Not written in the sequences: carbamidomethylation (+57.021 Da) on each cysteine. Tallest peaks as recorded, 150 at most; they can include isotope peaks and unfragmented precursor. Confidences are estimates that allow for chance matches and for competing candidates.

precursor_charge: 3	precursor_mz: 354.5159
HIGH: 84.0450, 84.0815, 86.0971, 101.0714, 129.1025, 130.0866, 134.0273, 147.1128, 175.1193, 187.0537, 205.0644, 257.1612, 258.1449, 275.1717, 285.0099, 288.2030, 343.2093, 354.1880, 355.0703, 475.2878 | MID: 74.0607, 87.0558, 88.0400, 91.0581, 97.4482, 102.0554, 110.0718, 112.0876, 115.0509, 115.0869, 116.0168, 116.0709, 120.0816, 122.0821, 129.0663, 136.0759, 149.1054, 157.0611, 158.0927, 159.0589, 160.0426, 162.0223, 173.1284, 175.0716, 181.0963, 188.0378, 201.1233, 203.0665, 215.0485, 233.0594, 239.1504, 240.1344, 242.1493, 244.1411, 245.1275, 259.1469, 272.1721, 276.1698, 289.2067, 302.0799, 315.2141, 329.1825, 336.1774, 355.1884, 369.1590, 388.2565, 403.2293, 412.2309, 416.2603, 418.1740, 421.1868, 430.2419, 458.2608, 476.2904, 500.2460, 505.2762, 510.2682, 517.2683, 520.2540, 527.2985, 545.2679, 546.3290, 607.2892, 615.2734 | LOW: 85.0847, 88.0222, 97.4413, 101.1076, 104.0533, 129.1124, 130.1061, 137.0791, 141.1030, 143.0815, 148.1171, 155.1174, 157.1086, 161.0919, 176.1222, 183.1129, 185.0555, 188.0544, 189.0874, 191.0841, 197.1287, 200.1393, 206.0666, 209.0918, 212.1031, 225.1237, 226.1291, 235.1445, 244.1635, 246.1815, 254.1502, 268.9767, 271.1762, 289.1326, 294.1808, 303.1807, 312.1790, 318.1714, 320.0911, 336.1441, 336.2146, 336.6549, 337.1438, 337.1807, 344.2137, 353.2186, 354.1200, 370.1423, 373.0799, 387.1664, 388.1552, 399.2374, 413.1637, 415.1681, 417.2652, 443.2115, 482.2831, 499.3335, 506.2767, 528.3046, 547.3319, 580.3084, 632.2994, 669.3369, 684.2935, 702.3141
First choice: RSVSDNDIR [almost certain]
Formula: C41H72N16O17
Calculated mass: 1060.5261 Da
Matched intensity: 21%
Bonds covered: 7 of 8
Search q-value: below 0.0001
Source protein: Transitional endoplasmic reticulum ATPase (Vcp, Q01853)
Protein positions: 745-753
Explained peaks: 175.1193 (y1 +R) | 288.2030 (y2 +I) | 403.2293 (y3 +D) | 517.2683 (y4 +N) | 632.2994 (y5 +D) | 244.1411 (b2 +RS) | 343.2093 (b3 +V) | 430.2419 (b4 +S) | 545.2679 (b5 +D) | 157.1086 (y1-H2O) | 158.0927 (y1-NH3) | 271.1762 (y2-NH3) | 500.2460 (y4-NH3) | 615.2734 (y5-NH3) | 226.1291 (b2-H2O) | 412.2309 (b4-H2O) | 129.1124 (a1) | 315.2141 (a3) | 86.0971 (Imm-L/I) | 87.0558 (Imm-N) | 88.0400 (Imm-D) | 112.0876 (Imm-R-NH3) | 176.1222 (y1 M+1) | 289.2067 (y2 M+1) | 344.2137 (b3 M+1)

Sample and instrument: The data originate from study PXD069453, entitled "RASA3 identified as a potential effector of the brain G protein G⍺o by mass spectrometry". organism=Mus musculus. Conditions of this sample: material: whole brain lysate immunoprecipitate; treatment: control IgG IP; extract: gel plug in-gel tryptic digest. Enzyme used for proteolysis: trypsin. Fragmentation was carried out by HCD, with Q Exactive Plus as the instrument.